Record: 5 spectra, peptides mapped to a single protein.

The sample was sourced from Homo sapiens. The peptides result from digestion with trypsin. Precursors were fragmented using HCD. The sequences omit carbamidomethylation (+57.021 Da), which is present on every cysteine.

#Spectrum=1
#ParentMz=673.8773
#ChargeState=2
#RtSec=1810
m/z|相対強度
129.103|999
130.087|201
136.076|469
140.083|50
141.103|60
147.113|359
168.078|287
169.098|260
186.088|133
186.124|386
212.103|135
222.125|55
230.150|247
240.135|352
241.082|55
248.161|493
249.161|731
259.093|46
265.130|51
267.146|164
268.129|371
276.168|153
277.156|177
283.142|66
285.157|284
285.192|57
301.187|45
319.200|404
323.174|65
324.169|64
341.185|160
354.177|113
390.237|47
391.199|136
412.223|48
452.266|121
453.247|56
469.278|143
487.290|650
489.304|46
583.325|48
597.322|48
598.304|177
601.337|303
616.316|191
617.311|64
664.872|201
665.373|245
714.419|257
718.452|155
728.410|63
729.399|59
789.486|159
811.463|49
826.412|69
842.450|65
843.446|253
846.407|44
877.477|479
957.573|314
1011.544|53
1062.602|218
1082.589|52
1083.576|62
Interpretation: QGVGKYINPAATK [firm]
Fragment annotation:
m/z 129.103: y1-H2O
m/z 249.161: int(YI-CO)
m/z 487.290: y5
m/z 248.161: y2
m/z 877.477: y8
m/z 136.076: immonium Y
m/z 319.200: y3
m/z 186.124: int(GK)
m/z 268.129: b3-NH3
m/z 147.113: y1
m/z 240.135: int(PAA)
m/z 601.337: y6
m/z 168.078: b2-H2O
m/z 285.157: b3
m/z 169.098: int(PA)
m/z 714.419: y7
m/z 843.446: b8-NH3
m/z 230.150: y2-H2O
m/z 665.373: p-H2O++ isotope
m/z 1062.602: y10
m/z 664.872: p-H2O++
m/z 130.087: y1-NH3
m/z 616.316: b6-NH3
m/z 277.156: int(YI)
m/z 267.146: b3-H2O
m/z 341.185: int(PAAT)
m/z 469.278: y5-H2O
m/z 391.199: int(YIN)
m/z 212.103: int(NP)
m/z 186.088: b2
m/z 452.266: b5-H2O
m/z 354.177: int(NPAA)
m/z 283.142: int(NPA)
m/z 842.450: b8-H2O
m/z 324.169: b4-H2O
m/z 728.410: b7-H2O
m/z 141.103: int(PA-CO)
m/z 729.399: b7-NH3
m/z 285.192: int(VGK)
m/z 453.247: b5-NH3
m/z 583.325: y6-H2O
m/z 390.237: y4
m/z 301.187: y3-H2O

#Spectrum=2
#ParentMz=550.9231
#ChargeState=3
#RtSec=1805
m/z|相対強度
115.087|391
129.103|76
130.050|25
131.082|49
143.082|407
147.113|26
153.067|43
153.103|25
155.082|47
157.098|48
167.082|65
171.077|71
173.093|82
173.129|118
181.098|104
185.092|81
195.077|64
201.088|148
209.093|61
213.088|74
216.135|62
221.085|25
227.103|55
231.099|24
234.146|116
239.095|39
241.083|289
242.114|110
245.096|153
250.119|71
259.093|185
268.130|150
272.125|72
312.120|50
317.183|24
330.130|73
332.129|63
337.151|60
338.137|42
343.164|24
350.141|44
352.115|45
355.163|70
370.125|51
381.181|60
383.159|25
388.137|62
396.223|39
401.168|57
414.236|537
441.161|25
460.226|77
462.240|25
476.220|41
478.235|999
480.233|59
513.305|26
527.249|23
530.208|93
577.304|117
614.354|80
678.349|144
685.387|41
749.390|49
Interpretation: AAEEEPSTSATVPM(ox)SK [firm]
Fragment annotation:
m/z 478.235: y4
m/z 414.236: y4-CH4SO
m/z 143.082: b2
m/z 115.087: a2
m/z 241.083: int(EE-H2O)
m/z 259.093: int(EE)
m/z 245.096: int(PM(ox))
m/z 201.088: int(AE)
m/z 678.349: y6
m/z 577.304: y5
m/z 234.146: y2
m/z 530.208: b5
m/z 173.093: int(AT)
m/z 185.092: int(PS)
m/z 614.354: y6-CH4SO
m/z 460.226: y4-H2O
m/z 129.103: y1-H2O
m/z 330.130: int(AEE)
m/z 272.125: b3
m/z 167.082: int(PS-H2O)
m/z 332.129: int(PM(ox)S)
m/z 216.135: y2-H2O
m/z 388.137: int(EEE)
m/z 209.093: int(EP-H2O)
m/z 381.181: y3
m/z 401.168: b4
m/z 227.103: int(EP)
m/z 370.125: int(EEE-H2O)
m/z 312.120: int(AEE-H2O)
m/z 749.390: y7
m/z 157.098: int(PS-CO)
m/z 155.082: int(AT-H2O)
m/z 685.387: y7-CH4SO
m/z 513.305: y5-CH4SO
m/z 147.113: y1
m/z 383.159: b4-H2O
m/z 317.183: y3-CH4SO
m/z 231.099: int(EE-CO)
m/z 527.249: y15+++

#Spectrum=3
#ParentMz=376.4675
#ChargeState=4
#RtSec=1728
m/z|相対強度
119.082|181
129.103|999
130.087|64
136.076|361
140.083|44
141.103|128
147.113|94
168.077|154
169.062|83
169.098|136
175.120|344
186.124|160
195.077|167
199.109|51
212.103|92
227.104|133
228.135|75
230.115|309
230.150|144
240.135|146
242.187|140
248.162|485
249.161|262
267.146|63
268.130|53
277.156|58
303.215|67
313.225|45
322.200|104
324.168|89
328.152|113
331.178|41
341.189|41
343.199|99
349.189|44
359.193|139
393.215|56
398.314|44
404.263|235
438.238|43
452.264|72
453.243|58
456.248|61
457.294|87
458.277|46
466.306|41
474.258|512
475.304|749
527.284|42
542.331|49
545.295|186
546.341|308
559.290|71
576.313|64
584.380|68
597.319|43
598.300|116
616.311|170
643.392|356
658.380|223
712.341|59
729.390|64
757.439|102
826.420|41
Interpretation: QGVGKYINPAATKR [firm]
Fragment annotation:
m/z 475.304: y4
m/z 136.076: immonium Y
m/z 643.392: y6
m/z 175.120: y1
m/z 546.341: y5
m/z 404.263: y3
m/z 616.311: b6-NH3
m/z 168.077: b2-H2O
m/z 240.135: int(PAA)
m/z 322.200: y6++
m/z 757.439: y7
m/z 324.168: b4-H2O
m/z 457.294: y4-H2O
m/z 169.062: b2-NH3
m/z 452.264: b5-H2O
m/z 303.215: y2
m/z 729.390: b7-NH3
m/z 267.146: b3-H2O
m/z 453.243: b5-NH3
m/z 268.130: b3-NH3
m/z 458.277: y4-NH3
m/z 349.189: int(GKY)

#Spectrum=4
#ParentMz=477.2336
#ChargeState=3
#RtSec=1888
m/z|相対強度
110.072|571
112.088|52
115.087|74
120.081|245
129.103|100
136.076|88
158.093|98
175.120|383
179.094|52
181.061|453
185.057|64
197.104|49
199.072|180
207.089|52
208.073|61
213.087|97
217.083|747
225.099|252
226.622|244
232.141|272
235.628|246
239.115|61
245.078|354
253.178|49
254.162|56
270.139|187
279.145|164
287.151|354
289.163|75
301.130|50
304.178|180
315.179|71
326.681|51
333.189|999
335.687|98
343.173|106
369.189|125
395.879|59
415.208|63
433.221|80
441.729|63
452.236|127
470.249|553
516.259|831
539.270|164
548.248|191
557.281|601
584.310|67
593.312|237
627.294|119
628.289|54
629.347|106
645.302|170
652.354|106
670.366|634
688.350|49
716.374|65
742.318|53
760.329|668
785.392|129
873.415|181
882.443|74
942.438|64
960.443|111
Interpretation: DEFRPN(deam)LSHTGR [firm]
Fragment annotation:
m/z 333.189: y3
m/z 516.259: int(FRPN(deam))
m/z 217.083: a2
m/z 760.329: b6
m/z 670.366: y6
m/z 557.281: y5
m/z 110.072: immonium H
m/z 470.249: y4
m/z 175.120: y1
m/z 245.078: b2
m/z 232.141: y2
m/z 225.099: int(SH)
m/z 235.628: y4++
m/z 120.081: immonium F
m/z 226.622: y4-H2O++
m/z 593.312: y10++
m/z 548.248: b4
m/z 270.139: y5-H2O++
m/z 873.415: b7
m/z 304.178: int(FR)
m/z 645.302: b5
m/z 279.145: y5++
m/z 539.270: y5-H2O
m/z 785.392: y7
m/z 452.236: y4-H2O
m/z 369.189: int(RPN(deam))
m/z 627.294: b5-H2O
m/z 960.443: b8
m/z 652.354: y6-H2O
m/z 335.687: y6++
m/z 158.093: y1-NH3
m/z 213.087: int(PN(deam))
m/z 433.221: int(EFR)
m/z 882.443: y8
m/z 315.179: y3-H2O
m/z 584.310: y10-H2O++
m/z 942.438: b8-H2O
m/z 415.208: int(EFR-H2O)
m/z 441.729: y8++
m/z 239.115: int(HT)
m/z 395.879: y10+++
m/z 254.162: int(RP)
m/z 628.289: b11++
m/z 742.318: b6-H2O
m/z 112.088: immonium R-NH3
m/z 207.089: int(SH-H2O)
m/z 326.681: y6-H2O++
m/z 197.104: int(SH-CO)

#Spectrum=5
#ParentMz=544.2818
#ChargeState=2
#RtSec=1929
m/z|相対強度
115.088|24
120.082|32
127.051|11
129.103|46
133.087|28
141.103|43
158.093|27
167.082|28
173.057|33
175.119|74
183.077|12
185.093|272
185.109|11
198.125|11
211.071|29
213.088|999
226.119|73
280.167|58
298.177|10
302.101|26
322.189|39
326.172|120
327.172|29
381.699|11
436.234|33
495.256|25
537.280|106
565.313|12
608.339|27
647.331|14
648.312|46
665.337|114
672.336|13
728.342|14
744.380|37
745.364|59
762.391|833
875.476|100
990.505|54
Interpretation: PDLPQTNFR [firm]
Fragment annotation:
m/z 213.088: b2
m/z 762.391: y6
m/z 185.093: a2
m/z 326.172: b3
m/z 665.337: y5
m/z 537.280: y4
m/z 875.476: y7
m/z 175.119: y1
m/z 226.119: int(PQ)
m/z 745.364: y6-NH3
m/z 990.505: y8
m/z 648.312: y5-NH3
m/z 322.189: y2
m/z 744.380: y6-H2O
m/z 436.234: y3
m/z 120.082: immonium F
m/z 158.093: y1-NH3
m/z 647.331: y5-H2O
m/z 198.125: int(PQ-CO)
m/z 381.699: y6++
m/z 298.177: a3

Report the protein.
RING-type E3 ubiquitin-protein ligase PPIL2 (PPIL2, Q13356).

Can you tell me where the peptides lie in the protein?
PDLPQTNFR (27-35), DEFRPNLSHTGR (352-363), QGVGKYINPAATK (478-490), QGVGKYINPAATKR (478-491), AAEEEPSTSATVPMSK (492-507).

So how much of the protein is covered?
The covered part amounts to 51 of 520 residues (10%).